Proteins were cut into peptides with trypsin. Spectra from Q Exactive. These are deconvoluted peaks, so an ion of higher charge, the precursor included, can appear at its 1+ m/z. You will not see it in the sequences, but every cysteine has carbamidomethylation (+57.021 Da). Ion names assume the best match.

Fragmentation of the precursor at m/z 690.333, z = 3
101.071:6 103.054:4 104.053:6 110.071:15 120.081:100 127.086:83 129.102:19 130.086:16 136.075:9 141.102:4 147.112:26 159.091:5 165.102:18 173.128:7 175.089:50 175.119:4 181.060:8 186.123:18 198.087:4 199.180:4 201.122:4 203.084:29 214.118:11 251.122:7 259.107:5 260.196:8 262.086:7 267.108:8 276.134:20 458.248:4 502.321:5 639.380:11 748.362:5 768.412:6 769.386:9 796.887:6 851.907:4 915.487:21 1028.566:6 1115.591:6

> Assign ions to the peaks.
101.071 (Imm-Q) | 104.053 (Imm-M) | 110.071 (Imm-H) | 120.081 (Imm-F) | 129.102 (y1-H2O) | 130.086 (y1-NH3) | 147.112 (y1) | 173.128 (int. SL-CO) | 175.089 (a2) | 201.122 (int. SL) | 203.084 (b2) | 260.196 (y2) | 262.086 (int. NM[+15.9949]) | 267.108 (int. EH) | 276.134 (int. FQ) | 458.248 (y7^2+) | 502.321 (y4) | 639.380 (y5) | 768.412 (y6) | 851.907 (y14-NH3^2+) | 915.487 (y7) | 1028.566 (y8) | 1115.591 (y9)

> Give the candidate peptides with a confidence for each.
AMFQNM[+15.9949]TNSLFEHELIK
Certainty: 98%

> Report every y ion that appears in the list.
y1, y2, y4, y5, y6, y7, y8 and y9.

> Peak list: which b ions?
b2.

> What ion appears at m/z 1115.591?
m/z 1115.591 is labelled y9, which refers to the last 9 residues (SLFEHELIK), charge 1+.

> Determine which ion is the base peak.
The peak at m/z 120.081 is assigned to Imm-F, which represents the immonium ion of phenylalanine.